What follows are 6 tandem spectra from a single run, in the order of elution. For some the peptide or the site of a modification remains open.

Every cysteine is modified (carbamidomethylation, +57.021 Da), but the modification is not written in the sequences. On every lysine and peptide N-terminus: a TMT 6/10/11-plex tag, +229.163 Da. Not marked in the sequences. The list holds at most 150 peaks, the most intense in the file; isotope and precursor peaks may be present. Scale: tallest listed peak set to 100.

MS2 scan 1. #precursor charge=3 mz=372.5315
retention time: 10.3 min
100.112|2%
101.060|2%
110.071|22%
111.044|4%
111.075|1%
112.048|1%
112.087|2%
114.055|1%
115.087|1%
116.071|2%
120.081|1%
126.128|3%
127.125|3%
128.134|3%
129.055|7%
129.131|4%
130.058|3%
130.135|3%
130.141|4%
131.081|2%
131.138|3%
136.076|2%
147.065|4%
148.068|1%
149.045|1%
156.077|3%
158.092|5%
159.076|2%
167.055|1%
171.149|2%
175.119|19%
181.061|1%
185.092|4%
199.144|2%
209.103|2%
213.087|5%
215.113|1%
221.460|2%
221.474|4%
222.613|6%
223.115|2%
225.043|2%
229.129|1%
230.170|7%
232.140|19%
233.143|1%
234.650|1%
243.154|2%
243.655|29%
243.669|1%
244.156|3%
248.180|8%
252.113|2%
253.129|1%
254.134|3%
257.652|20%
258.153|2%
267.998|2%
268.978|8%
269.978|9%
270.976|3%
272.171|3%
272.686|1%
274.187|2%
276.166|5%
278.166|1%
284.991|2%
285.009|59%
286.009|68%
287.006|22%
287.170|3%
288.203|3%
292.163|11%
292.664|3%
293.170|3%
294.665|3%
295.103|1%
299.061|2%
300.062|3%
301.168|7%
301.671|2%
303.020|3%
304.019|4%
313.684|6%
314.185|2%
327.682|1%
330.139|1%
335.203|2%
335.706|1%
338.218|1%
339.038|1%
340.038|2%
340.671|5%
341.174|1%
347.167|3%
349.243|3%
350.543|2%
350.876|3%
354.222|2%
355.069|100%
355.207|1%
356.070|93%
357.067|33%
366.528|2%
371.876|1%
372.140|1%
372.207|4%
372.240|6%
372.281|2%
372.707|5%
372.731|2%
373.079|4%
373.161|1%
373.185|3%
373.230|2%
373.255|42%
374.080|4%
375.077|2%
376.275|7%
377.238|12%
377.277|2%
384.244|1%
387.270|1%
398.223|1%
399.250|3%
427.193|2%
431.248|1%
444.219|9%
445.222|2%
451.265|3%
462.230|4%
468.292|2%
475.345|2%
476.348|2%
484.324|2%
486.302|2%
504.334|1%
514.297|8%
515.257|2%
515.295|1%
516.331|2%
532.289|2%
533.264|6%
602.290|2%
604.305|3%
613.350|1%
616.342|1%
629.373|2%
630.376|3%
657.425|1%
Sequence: FHSAPDGR
Conf.: almost certain, 99%
Modified residues: only the fixed ones; Precursor error: +0.4 ppm; Share of listed intensity explained: 23%; Cleavages seen: 7 of 7; Peptide ends: one end was not made by the enzyme; Order not fixed by the main ion series: none
Assignments:
175.119 y1
232.140 y2
347.167 y3
444.219 y4
222.613 y4++
515.257 y5
602.290 y6
377.238 b1
514.297 b2
257.652 b2++
301.168 b3++
158.092 y1-NH3
215.113 y2-NH3
330.139 y3-NH3
427.193 y4-NH3
292.163 b3-H2O++
327.682 b4-H2O++
462.230 b7-H2O++
349.243 a1
486.302 a2
366.528 precursor-H2O+++
110.071 imm. H
112.087 imm. R-NH3
120.081 imm. F
230.170 whole tag
126.128 reporter
127.125 reporter
128.134 reporter
129.131 reporter
130.135 reporter
130.141 reporter
131.138 reporter
111.075 imm. H 13C
223.115 y4++ 13C
233.143 y2 13C
258.153 b2++ 13C
292.664 b3-H2O++ 13C
301.671 b3++ 13C
445.222 y4 13C

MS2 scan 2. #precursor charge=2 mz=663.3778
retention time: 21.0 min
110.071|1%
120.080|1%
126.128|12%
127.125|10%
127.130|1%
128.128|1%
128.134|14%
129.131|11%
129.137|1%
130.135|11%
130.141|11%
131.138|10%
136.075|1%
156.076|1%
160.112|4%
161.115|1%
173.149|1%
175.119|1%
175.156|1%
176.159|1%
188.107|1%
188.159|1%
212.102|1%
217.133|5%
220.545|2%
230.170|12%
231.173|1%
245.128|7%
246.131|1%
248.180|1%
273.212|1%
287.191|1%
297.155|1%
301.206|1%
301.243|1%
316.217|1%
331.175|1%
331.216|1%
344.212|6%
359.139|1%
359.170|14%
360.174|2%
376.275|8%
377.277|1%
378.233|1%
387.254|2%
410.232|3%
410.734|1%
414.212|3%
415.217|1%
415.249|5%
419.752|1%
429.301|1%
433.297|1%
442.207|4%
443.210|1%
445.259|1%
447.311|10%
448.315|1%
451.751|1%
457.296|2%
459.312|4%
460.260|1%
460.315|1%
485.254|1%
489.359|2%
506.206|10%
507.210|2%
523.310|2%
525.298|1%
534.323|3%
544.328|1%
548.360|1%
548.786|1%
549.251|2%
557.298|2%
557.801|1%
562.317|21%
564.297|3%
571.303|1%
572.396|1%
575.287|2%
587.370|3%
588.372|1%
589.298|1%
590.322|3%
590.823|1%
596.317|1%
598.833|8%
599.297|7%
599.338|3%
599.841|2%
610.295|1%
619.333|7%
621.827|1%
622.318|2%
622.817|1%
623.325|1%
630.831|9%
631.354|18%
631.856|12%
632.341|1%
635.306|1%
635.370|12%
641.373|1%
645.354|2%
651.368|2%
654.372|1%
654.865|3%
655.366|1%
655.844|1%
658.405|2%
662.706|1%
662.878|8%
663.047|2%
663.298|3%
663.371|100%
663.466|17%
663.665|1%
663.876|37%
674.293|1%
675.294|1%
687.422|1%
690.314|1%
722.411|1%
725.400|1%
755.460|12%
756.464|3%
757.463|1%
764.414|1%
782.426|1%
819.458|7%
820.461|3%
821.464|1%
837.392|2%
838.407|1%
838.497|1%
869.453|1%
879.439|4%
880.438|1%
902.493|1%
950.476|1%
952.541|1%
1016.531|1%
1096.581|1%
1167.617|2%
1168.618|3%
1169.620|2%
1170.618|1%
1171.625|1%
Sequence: NISGYN[+0.9840]AK
Conf.: more likely than not, 65%
Assignments:
376.275 y1
447.311 y2
725.400 y4
782.426 y5
869.453 y6
344.212 b1
457.296 b2
544.328 b3
764.414 b5
879.439 b6
950.476 b7
316.217 a1
429.301 a2
654.372 precursor-H2O++
654.865 precursor-NH3++
663.371 precursor++
136.075 imm. Y
230.170 whole tag
126.128 reporter
127.125 reporter
127.130 reporter
128.128 reporter
128.134 reporter
129.131 reporter
129.137 reporter
130.135 reporter
130.141 reporter
131.138 reporter
231.173 whole tag 13C
377.277 y1 13C
448.315 y2 13C
655.366 precursor-NH3++ 13C
663.876 precursor++ 13C
880.438 b6 13C

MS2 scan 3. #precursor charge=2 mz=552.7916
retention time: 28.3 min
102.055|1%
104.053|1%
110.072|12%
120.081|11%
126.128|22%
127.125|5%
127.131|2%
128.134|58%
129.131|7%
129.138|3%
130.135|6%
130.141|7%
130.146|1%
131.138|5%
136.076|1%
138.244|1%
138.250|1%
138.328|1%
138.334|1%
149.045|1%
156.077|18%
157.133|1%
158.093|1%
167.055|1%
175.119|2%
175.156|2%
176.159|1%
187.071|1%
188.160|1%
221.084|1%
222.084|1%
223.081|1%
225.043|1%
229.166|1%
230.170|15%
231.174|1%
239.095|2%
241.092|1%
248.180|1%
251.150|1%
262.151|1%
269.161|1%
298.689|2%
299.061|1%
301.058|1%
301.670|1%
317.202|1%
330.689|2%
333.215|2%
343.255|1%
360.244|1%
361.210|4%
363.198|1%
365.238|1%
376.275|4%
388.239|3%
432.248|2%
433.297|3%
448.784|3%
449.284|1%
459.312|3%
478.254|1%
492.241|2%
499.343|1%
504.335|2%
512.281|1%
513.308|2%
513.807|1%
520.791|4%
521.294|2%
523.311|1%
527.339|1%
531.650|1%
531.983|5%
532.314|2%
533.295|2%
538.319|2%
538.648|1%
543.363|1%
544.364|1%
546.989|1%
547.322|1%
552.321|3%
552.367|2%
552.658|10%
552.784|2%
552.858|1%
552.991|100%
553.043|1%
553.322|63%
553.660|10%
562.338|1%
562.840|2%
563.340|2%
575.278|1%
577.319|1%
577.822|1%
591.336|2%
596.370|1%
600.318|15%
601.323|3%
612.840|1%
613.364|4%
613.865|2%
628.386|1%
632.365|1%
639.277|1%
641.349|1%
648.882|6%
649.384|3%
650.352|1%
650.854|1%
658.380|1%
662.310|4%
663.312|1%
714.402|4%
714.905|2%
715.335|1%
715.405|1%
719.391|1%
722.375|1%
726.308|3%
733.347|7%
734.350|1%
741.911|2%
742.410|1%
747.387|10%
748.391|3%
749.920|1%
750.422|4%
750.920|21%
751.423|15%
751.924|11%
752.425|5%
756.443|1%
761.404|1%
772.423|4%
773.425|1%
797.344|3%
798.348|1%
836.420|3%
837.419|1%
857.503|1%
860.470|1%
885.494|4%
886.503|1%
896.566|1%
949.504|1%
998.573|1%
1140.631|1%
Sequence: TM[+15.9949]LMNLH
Conf.: less likely, 30%
Assignments:
156.077 y1
269.161 y2
478.254 b2
591.336 b3
722.375 b4
836.420 b5
949.504 b6
251.150 y2-H2O
527.339 b3-CH4SO
658.380 b4-CH4SO
772.423 b5-CH4SO
563.340 a3
520.791 precursor-CH4SO++
104.053 imm. M
110.072 imm. H
230.170 whole tag
126.128 reporter
127.125 reporter
127.131 reporter
128.134 reporter
129.131 reporter
129.138 reporter
130.135 reporter
130.141 reporter
130.146 reporter
131.138 reporter
231.174 whole tag 13C
521.294 precursor-CH4SO++ 13C
773.425 b5-CH4SO 13C
837.419 b5 13C

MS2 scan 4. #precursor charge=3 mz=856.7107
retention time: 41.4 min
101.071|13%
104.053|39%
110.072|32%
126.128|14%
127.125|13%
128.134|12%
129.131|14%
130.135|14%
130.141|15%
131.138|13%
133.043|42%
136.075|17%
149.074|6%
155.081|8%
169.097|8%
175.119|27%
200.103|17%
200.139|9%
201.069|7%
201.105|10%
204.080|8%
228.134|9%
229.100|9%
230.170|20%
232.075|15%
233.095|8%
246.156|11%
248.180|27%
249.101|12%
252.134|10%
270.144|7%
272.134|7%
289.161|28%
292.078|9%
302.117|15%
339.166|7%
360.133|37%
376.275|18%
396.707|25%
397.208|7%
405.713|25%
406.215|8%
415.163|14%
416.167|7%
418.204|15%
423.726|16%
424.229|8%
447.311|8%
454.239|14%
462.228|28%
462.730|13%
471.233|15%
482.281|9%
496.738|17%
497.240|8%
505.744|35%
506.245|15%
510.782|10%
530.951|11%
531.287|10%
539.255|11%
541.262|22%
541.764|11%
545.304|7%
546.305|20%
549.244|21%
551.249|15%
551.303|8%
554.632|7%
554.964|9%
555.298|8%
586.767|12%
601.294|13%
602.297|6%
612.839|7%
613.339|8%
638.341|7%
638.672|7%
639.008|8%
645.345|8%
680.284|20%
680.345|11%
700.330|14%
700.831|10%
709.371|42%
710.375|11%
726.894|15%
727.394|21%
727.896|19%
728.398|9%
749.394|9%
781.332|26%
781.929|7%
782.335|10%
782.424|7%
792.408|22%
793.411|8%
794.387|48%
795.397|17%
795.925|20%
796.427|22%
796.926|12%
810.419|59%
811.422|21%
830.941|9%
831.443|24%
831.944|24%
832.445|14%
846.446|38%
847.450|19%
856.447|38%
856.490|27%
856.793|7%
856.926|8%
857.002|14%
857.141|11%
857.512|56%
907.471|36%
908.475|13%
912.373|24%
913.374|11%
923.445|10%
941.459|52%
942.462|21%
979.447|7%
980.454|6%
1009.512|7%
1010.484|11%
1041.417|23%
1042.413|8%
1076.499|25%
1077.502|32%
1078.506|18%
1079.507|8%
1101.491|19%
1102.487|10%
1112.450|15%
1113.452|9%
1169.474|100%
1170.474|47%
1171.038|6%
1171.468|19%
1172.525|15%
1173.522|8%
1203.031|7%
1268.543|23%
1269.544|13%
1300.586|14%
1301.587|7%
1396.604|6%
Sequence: AGSTYTMCAQVGAEMTMMENR
Conf.: almost certain, 99%
Modified residues: only the fixed ones; Precursor error: -1.8 ppm; Share of listed intensity explained: 43%; Cleavages seen: 17 of 20; Peptide ends: one end was not made by the enzyme; Order not fixed by the main ion series: A1-T4
Assignments:
175.119 y1
289.161 y2
418.204 y3
549.244 y4
680.284 y5
781.332 y6
912.373 y7
1041.417 y8
1112.450 y9
1169.474 y10
1268.543 y11
1396.604 y12
546.305 b4
709.371 b5
810.419 b6
941.459 b7
1101.491 b8
1172.525 b9
1300.586 b10
272.134 y2-NH3
792.408 b6-H2O
923.445 b7-H2O
782.424 a6
228.134 int(VGA)
360.133 int(CAQ)
101.071 imm. Q
104.053 imm. M
133.043 imm. C(cam)
136.075 imm. Y
230.170 whole tag
126.128 reporter
127.125 reporter
128.134 reporter
129.131 reporter
130.135 reporter
130.141 reporter
131.138 reporter
710.375 b5 13C
782.335 y6 13C
793.411 b6-H2O 13C
811.422 b6 13C
913.374 y7 13C
942.462 b7 13C
1042.413 y8 13C
1102.487 b8 13C
1113.452 y9 13C
1170.474 y10 13C
1171.468 y10 13C2
1173.522 b9 13C
1269.544 y11 13C
1301.587 b10 13C

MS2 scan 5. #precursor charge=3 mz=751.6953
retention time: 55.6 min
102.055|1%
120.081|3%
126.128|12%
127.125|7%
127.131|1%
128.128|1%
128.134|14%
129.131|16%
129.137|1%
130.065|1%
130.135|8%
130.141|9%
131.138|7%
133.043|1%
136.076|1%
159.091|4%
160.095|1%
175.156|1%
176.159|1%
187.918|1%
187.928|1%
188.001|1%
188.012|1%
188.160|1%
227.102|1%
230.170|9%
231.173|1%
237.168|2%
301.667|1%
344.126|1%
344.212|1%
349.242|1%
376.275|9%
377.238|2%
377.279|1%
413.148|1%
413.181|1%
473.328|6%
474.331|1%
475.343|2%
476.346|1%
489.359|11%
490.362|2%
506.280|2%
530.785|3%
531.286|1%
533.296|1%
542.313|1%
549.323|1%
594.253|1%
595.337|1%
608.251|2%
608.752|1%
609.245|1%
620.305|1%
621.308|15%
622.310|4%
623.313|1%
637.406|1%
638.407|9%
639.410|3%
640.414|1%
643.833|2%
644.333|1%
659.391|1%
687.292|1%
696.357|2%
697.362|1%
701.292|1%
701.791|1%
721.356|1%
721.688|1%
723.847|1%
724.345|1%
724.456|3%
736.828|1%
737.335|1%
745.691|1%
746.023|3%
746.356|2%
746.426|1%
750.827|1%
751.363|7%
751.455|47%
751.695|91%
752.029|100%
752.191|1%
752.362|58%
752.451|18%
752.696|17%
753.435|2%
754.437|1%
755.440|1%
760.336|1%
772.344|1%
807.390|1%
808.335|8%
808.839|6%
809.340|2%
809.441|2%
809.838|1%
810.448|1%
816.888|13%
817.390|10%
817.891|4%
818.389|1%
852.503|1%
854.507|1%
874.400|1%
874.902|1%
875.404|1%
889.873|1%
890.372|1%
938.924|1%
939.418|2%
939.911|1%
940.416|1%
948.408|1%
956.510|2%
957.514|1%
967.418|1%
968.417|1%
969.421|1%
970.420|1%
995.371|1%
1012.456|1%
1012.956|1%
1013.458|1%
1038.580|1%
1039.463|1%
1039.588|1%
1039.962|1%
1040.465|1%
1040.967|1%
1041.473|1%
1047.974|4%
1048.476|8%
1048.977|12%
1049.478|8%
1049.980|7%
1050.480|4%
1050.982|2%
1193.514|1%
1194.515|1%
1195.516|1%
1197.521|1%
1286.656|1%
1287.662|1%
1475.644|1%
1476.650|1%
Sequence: unidentified

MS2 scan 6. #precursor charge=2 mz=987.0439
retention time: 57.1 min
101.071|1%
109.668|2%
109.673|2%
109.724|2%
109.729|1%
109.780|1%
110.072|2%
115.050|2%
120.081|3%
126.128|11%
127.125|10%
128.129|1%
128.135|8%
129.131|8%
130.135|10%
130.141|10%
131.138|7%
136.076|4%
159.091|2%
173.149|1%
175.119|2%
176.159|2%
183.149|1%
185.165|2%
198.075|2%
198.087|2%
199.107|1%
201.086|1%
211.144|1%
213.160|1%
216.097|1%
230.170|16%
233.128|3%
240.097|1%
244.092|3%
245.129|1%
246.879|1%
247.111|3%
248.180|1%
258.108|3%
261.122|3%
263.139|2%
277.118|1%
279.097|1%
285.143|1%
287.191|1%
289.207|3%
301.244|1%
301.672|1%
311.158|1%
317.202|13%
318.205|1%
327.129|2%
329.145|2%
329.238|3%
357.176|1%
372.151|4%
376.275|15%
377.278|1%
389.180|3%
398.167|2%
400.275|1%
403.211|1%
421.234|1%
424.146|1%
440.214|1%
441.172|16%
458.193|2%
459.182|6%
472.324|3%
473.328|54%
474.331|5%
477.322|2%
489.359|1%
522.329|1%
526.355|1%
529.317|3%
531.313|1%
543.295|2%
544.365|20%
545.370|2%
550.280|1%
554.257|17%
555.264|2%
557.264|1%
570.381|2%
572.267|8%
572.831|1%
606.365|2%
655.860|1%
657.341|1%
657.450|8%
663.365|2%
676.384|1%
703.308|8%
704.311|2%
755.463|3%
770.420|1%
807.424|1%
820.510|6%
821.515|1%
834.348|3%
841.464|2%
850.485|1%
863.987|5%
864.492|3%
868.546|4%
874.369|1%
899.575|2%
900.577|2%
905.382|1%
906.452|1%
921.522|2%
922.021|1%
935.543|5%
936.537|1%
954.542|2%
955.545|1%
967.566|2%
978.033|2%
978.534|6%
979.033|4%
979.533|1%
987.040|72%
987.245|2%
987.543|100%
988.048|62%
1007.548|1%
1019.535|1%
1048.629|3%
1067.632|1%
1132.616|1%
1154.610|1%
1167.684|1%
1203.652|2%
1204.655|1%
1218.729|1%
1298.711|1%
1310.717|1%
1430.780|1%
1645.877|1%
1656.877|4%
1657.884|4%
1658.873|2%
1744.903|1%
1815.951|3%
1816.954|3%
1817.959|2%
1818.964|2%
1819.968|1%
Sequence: SPENLALLNEIFRPM
Conf.: almost certain, 99%
Modified residues: only the fixed ones; Precursor error: +3.9 ppm; Share of listed intensity explained: 54%; Cleavages seen: 11 of 14; Peptide ends: one end was not made by the enzyme; Order not fixed by the main ion series: P2-E3, N9-E10, P14-M15
Assignments:
247.111 y2
403.211 y3
550.280 y4
663.365 y5
906.452 y7
1019.535 y8
1132.616 y9
1203.652 y10
1430.780 y12
1656.877 y14
317.202 b1
543.295 b3
657.341 b4
770.420 b5
841.464 b6
954.542 b7
1067.632 b8
1310.717 b10
863.987 b13++
289.207 a1
978.033 precursor-H2O++
978.534 precursor-NH3++
987.040 precursor++
120.081 imm. F
230.170 whole tag
126.128 reporter
127.125 reporter
128.129 reporter
128.135 reporter
129.131 reporter
130.135 reporter
130.141 reporter
131.138 reporter
318.205 b1 13C
864.492 b13++ 13C
955.545 b7 13C
979.033 precursor-NH3++ 13C
979.533 precursor-NH3++ 13C2
987.543 precursor++ 13C
988.048 precursor++ 13C2
1204.655 y10 13C
1657.884 y14 13C

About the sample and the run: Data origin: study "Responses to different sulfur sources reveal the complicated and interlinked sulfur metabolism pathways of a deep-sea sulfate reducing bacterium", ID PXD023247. The sample derives from Oceanidesulfovibrio marinus. Conditions of this sample: run type: fraction series; strain: CS1; material: cells. Protease: trypsin. Spectra were acquired by HCD fragmentation; the instrument was Q Exactive Plus.